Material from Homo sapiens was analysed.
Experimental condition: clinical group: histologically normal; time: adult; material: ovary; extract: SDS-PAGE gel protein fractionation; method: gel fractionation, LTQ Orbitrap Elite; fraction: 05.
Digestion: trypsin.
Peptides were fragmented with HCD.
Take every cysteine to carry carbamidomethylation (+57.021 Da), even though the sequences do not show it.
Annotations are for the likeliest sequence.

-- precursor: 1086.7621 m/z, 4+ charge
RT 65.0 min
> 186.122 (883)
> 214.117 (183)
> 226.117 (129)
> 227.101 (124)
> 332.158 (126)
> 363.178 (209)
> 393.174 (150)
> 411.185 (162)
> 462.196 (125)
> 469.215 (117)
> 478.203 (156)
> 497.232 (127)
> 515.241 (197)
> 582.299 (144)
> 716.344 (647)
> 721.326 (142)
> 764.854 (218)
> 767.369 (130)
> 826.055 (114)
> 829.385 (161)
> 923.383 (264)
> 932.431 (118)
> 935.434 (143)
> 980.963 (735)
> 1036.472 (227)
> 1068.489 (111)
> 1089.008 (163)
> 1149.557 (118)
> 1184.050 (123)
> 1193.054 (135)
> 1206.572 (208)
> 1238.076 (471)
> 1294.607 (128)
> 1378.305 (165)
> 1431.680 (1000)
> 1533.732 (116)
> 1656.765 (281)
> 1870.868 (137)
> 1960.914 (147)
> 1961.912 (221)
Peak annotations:
ion	m/z
y3+	363.178
y4+	478.203
y6+	721.326
y8+	923.383
y8++	462.196
y9+	1036.472
y10+	1149.557
y11+	1206.572
y13+	1431.680
y13++	716.344
y17++	932.431
y18+	1960.914
y18++	980.963
y23++	1238.076
b2+	214.117
b16++	935.434
b21-NH3++	1184.050
a2+	186.122
internal QP	226.117
internal PE	227.101
internal PFS	332.158
internal PFSH	469.215
internal PTTSQ	515.241
internal PFSHL	582.299
y18+ iso1	1961.912
Best hit: NVPFSHLSLEKDNMEQPTTSQPETTTPQGLLSDKDDMGR
Confidence in the match: fairly high, 90%
Formula: C182H291N51O68S2; Theoretical neutral mass: 4343.0322 Da; Taxon: Homo sapiens; Order not shown by the fragments: N1-V2, P3-Q16, P17-Q21, E23-T26, P27-Q28, S32-D33, K34-D35, M37-R39